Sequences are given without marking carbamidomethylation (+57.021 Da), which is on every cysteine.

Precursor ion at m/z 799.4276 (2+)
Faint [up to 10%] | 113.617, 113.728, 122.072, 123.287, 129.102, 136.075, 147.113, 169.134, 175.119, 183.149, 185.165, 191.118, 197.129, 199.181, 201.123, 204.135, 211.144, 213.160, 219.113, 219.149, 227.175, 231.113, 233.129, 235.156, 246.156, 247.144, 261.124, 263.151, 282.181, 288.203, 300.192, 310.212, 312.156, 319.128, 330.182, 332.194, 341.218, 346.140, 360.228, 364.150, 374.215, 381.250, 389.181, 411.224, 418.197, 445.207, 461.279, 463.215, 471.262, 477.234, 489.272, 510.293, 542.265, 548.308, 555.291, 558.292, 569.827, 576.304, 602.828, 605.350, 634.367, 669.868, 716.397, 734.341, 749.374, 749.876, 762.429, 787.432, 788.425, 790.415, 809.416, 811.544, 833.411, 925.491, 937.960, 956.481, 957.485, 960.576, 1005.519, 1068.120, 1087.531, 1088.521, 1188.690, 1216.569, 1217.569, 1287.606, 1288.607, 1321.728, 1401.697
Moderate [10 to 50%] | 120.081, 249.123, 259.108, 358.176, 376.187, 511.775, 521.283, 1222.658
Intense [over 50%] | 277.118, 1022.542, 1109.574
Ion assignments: imm(F) (120.081) | imm(Y) (136.075) | y(1) (175.119) | int(VL-CO) (185.165) | int(LS) (201.123) | int(VL) (213.160) | int(FV-CO) (219.149) | int(PY-CO) (233.129) | y(2) (246.156) | int(FV) (247.144) | a(2) (249.123) | b(2)-H2O (259.108) | int(PY) (261.124) | b(2) (277.118) | int(VLS-H2O) (282.181) | int(VLS) (300.192) | b(3)-H2O (358.176) | int(FVL) (360.228) | y(3) (374.215) | b(3) (376.187) | int(PYQ) (389.181) | a(4) (461.279) | b(4)-H2O (471.262) | b(4) (489.272) | y(8)++ (511.775) | y(4) (521.283) | a(5) (548.308) | y(9)++ (555.291) | b(5)-H2O (558.292) | b(5) (576.304) | y(10)-H2O++ (602.828) | y(5) (634.367) | y(6) (762.429) | prec-H2O++ (790.415) | y(7) (925.491) | y(8)-NH3 (1005.519) | y(8) (1022.542) | y(9) (1109.574) | y(10) (1222.658) | y(11) (1321.728)
Potential peptides: {"EFVLSPYQLFQAR": "confident, 99%"}
Mods: none
Chemical formula: C76H112N18O20
Monoisotopic mass: 1596.8300 Da
Explained intensity: 70%
Cleavages seen: 11 of 12
Observed mass: 1596.841 Da

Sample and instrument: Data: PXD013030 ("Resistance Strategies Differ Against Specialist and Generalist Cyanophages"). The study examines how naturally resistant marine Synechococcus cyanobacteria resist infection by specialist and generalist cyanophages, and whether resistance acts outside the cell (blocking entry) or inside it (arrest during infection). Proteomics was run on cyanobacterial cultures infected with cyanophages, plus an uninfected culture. Recorded for this sample: organism: Synechococcus; treatment: cyanophage infection. The proteins had been digested by trypsin. The spectra come from Q Exactive, and fragmentation was by HCD.